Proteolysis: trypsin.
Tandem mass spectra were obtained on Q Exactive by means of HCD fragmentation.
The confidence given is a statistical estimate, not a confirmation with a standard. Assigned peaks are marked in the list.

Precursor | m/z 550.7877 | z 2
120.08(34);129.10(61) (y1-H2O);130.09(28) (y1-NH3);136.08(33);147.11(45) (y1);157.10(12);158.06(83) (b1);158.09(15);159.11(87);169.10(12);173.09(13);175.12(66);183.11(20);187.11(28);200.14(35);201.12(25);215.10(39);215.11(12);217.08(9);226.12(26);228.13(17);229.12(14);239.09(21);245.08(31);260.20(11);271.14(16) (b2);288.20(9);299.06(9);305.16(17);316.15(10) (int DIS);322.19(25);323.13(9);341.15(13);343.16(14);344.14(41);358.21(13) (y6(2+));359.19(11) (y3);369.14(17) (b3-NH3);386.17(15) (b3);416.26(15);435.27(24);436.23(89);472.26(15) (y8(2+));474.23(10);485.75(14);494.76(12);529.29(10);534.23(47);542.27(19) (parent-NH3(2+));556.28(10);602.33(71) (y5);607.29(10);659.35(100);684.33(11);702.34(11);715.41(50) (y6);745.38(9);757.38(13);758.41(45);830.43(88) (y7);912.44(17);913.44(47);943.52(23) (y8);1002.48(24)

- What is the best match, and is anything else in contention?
  1. [Carbamyl]-NLDISRPDK: good, 90%

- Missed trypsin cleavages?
  Missed sites: 0.

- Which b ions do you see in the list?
  b1, b2 and b3.